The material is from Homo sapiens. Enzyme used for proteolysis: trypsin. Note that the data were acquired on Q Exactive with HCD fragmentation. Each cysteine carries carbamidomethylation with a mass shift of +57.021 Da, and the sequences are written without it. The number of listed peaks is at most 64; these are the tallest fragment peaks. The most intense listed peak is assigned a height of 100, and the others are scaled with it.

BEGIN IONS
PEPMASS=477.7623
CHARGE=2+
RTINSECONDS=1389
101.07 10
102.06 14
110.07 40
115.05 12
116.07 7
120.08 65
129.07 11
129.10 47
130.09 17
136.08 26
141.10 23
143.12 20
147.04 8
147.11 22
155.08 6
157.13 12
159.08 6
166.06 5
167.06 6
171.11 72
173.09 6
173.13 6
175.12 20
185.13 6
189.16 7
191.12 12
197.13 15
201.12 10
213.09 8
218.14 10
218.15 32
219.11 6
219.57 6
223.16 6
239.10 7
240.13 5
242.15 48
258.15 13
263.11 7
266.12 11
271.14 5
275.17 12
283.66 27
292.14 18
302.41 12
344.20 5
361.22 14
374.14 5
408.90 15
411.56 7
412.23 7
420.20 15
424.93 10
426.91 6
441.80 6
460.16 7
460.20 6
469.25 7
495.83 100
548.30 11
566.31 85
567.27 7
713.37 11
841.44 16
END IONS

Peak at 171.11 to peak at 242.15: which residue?
The spacing comes out at 71.04. That corresponds to alanine (A), residue mass 71.04.

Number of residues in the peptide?
Its length is 9 residues.

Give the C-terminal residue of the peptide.
It is lysine (K).

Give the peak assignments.
566.31,y5
171.11,b2
120.08,F immonium
242.15,b3
129.10,y1-H2O
110.07,H immonium
283.66,y5++
147.11,y1
143.12,a2
292.14,internal PGH
130.09,y1-NH3
841.44,y8
420.20,internal PGHQ
258.15,y2-NH3
191.12,internal AF-CO
275.17,y2
713.37,y6
266.12,internal HQ
129.07,internal GA
101.07,Q immonium
469.25,y4
412.23,y3
219.11,internal AF
155.08,internal PG

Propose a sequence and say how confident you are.
LGAFPGHQK
Match probability: 99%

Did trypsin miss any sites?
Zero.

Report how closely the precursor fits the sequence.
Calculation gives m/z 477.7614, hence an error of +1.8 ppm.

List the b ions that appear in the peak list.
b2 and b3.

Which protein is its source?
Intermembrane lipid transfer protein VPS13B (VPS13B, Q7Z7G8), residues 3078 to 3086.